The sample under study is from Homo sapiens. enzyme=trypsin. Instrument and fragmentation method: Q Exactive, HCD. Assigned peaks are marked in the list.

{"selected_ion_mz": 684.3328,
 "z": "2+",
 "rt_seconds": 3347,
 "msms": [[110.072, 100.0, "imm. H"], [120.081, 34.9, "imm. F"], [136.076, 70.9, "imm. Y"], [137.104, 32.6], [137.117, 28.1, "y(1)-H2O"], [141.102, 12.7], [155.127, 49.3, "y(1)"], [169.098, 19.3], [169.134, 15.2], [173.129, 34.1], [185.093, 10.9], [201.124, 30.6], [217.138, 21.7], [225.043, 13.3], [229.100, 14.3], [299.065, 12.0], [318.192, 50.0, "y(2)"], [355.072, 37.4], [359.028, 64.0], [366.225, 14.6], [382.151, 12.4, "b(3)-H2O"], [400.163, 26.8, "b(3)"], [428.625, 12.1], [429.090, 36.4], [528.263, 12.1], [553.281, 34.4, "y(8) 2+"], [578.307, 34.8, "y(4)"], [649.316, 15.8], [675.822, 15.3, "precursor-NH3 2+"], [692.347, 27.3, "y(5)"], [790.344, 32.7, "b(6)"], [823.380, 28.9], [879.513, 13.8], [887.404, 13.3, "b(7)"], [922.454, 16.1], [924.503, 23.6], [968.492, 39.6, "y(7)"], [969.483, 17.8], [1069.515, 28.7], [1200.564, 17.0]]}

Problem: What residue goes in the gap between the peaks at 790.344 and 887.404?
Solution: The two peaks differ by 97.060; this matches proline (P), residue mass 97.053.

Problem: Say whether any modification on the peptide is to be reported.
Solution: Yes - a heavy SILAC label on K10.

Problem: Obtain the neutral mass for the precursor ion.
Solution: Result 1366.651 Da; calc: (m/z − 1.00728) × 2.

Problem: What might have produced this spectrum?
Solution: FDHYLNPYYK[Label:13C(6)15N(2)]
Confidence: near certain

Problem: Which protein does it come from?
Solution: Splicing factor, suppressor of white-apricot homolog (SFSWAP, Q12872), residues 245 to 254.